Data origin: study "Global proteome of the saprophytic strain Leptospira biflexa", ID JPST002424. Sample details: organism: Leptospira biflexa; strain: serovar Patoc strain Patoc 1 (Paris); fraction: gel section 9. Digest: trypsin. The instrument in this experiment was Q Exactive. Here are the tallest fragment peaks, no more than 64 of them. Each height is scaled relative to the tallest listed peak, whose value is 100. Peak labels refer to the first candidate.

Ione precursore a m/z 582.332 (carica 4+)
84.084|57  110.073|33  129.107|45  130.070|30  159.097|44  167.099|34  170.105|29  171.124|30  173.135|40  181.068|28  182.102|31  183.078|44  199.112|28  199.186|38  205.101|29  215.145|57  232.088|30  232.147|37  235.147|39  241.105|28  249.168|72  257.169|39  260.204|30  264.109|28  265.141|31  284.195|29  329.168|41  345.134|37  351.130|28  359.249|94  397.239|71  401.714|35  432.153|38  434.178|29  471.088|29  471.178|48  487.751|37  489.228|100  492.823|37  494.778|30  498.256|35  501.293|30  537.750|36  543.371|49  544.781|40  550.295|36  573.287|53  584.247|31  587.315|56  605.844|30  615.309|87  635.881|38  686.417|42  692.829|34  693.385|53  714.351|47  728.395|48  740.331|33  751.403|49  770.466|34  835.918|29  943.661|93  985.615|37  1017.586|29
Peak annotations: y3 +ALR at 359.249; y5 +AL at 543.371; b5 at 615.309; b6 +I at 728.395; a5 at 587.315; K-NH3 immonium at 84.084
Leading candidate: KDEEIITLDARPSDSIALALR, 0.90
Elemental formula: C100H172N28O35; Measured neutral mass: 2325.299 Da; Order taken from the database: K1-I5, T7-I16, A17-L18, A19-R21